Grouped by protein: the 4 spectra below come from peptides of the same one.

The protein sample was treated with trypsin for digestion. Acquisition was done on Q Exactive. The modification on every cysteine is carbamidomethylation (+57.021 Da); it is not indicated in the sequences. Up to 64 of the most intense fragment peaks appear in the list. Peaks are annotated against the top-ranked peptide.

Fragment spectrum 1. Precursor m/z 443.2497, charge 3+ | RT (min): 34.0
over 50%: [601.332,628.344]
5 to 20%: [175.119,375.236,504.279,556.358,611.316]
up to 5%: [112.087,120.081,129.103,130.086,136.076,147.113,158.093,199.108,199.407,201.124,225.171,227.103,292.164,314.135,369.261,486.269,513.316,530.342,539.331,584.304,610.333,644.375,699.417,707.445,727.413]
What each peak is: {"175.119": "y1 +R", "375.236": "y3 +SL", "504.279": "y4 +E", "601.332": "y5 +P", "369.261": "b3 +RIV", "513.316": "b5 +SG", "628.344": "b6 +D", "727.413": "b7 +V", "158.093": "y1-NH3", "486.269": "y4-H2O", "584.304": "y5-NH3", "292.164": "y5-H2O 2+", "610.333": "b6-H2O", "611.316": "b6-NH3", "699.417": "a7", "199.108": "internal-PE-CO", "201.124": "internal-SL", "227.103": "internal-PE", "314.135": "internal-PES", "112.087": "Imm-R-NH3"}
Sequence: RIVSGDVPESLR [very strong]

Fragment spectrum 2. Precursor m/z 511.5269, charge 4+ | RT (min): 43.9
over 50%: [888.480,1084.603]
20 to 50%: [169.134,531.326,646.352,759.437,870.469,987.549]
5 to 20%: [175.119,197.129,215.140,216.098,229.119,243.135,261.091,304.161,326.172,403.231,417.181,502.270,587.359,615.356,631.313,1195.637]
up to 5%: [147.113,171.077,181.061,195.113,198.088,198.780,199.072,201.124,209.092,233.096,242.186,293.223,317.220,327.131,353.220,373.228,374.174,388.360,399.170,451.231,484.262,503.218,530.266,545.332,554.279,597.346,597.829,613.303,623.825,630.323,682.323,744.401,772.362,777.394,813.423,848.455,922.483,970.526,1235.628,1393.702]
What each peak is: {"175.119": "y1 +R", "304.161": "y2 +E", "403.231": "y3 +V", "531.326": "y4 +K", "646.352": "y5 +D", "759.437": "y6 +L", "888.480": "y7 +E", "987.549": "y8 +V", "1084.603": "y9 +P", "451.231": "y15 4+", "242.186": "b2 +LK", "373.228": "b3 +M", "502.270": "b4 +E", "615.356": "b5 +I", "744.401": "b6 +E", "870.469": "b15 2+", "970.526": "y8-NH3", "1195.637": "y10-NH3", "597.829": "y10-H2O 2+", "484.262": "b4-H2O", "597.346": "b5-H2O", "813.423": "b7-H2O", "587.359": "a5", "169.134": "internal-PV-CO", "197.129": "internal-PV", "198.088": "internal-SQ-H2O", "201.124": "internal-VE-CO", "215.140": "internal-EI-CO", "216.098": "internal-SQ", "229.119": "internal-VE", "233.096": "internal-ME-CO", "243.135": "internal-EI", "261.091": "internal-ME", "326.172": "internal-PVE", "374.174": "internal-MEI", "503.218": "internal-MEIE", "554.279": "internal-PVELD"}
Sequence: LKMEIESQPVELDKVER [very strong]

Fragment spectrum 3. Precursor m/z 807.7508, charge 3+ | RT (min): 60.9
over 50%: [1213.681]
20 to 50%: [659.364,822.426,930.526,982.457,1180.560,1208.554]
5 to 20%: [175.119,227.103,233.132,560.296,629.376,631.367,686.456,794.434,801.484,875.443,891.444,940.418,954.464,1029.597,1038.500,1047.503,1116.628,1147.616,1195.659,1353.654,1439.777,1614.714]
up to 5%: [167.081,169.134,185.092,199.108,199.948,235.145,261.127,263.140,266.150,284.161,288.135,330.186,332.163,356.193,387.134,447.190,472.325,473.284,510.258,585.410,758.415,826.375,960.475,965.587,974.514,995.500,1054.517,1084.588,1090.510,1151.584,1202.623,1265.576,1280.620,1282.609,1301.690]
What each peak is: {"175.119": "y1 +R", "472.325": "y4 +AIL", "585.410": "y5 +I", "686.456": "y6 +T", "801.484": "y7 +D", "930.526": "y8 +E", "1029.597": "y9 +V", "1116.628": "y10 +S", "1213.681": "y11 +P", "1439.777": "y13 +PE", "995.500": "y17 2+", "560.296": "b4", "659.364": "b5 +V", "330.186": "b5 2+", "822.426": "b6 +Y", "982.457": "b7 +C", "1208.554": "b9 +PE", "631.367": "a5", "794.434": "a6", "954.464": "a7", "1180.560": "a9", "167.081": "internal-PS-H2O", "185.092": "internal-PS", "199.108": "internal-PE-CO", "227.103": "internal-PE", "235.145": "internal-VY-CO", "263.140": "internal-VY", "266.150": "internal-PSV-H2O", "284.161": "internal-PSV", "356.193": "internal-QQV", "387.134": "internal-CPE"}
Sequence: RFQQVYCPEPSVEDTIAILR [very strong]
Probably mixed in: M(ox)IADLLNGMQAEYK (2+, m/z 806.89): b2 261.127, b3 332.163, b4 447.190, y4 510.258, y7 826.375, y8 940.418

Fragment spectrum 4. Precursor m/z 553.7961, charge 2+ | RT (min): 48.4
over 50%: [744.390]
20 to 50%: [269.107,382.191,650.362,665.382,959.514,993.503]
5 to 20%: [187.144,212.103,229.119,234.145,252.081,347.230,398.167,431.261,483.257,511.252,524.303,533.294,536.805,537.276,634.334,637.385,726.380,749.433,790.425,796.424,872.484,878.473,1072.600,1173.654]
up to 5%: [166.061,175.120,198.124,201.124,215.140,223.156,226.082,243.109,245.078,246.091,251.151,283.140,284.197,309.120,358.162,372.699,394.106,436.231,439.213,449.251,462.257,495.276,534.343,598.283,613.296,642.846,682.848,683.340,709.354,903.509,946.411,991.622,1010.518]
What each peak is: {"175.120": "y1 +R", "436.231": "y3 +FN", "537.276": "y4 +T", "650.362": "y5 +L", "749.433": "y6 +V", "878.473": "y7 +E", "993.503": "y8 +D", "229.119": "b2 +ID", "358.162": "b3 +E", "201.124": "a2"}
Sequence: IDEVLTFNR [very strong]
Probably mixed in: MHILGIMNQTISKPNADISK (4+, m/z 553.55): y2 234.145, b2 269.107, y3 347.230, b3 382.191, y4 462.257, b4 495.276, y5 533.294, b6 665.382, y7 744.390, b7 796.424, y8 872.484, y9 959.514, y10 1072.600, y11 1173.654

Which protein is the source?
Chaperone protein ClpB (clpB, A0AAE6ITN5, Treponema phagedenis).

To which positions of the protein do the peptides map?
RIVSGDVPESLR (222-233), RFQQVYCPEPSVEDTIAILR (332-351), LKMEIESQPVELDKVER (401-417), IDEVLTFNR (758-766).

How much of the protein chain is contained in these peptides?
Of the 860 residues in the protein, the peptides cover 58, or 7%.